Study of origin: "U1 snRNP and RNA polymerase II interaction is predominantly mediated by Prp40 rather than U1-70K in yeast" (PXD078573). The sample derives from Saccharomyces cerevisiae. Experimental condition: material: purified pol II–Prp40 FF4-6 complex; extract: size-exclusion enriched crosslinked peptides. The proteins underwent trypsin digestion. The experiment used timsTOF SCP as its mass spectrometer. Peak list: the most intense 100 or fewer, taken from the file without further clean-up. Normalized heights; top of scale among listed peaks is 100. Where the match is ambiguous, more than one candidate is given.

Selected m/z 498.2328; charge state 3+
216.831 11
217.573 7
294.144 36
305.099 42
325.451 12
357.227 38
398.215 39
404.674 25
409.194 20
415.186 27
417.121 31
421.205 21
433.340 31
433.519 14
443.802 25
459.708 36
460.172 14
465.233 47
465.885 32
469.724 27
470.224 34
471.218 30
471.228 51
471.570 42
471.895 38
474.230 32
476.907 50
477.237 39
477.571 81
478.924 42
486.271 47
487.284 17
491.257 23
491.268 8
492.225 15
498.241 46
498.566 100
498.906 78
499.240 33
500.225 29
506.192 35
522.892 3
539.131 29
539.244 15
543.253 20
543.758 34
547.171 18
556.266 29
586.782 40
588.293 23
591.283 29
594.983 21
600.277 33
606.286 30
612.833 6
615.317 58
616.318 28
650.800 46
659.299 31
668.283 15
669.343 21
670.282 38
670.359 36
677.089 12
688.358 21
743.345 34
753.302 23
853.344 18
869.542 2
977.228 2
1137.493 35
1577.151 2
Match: RTVEEAHDFNM[Oxidation]K
Assignment confidence: 99%
PTMs: oxidation on M11 | Chemical formula: C62H97N19O22S | Error: -0.7 ppm | Matched intensity: 17% | Backbone bonds with an ion: 7 of 11 | From protein: DNA-directed RNA polymerase II subunit RPB2 (RPB2, P08518) | Position in protein: 434-445 | Organism: Saccharomyces cerevisiae | Peptide ends: one end was not made by the enzyme
Fragment matches: y2 (294.14) | b3 (357.23) | b8(2+) (469.72) | b4 (486.27) | p-H2O(3+) (492.23) | b9(2+) (543.25) | b10-H2O(2+) (591.28) | b10(2+) (600.28) | b5 (615.32) | b5 isotope (616.32) | y5 (670.28)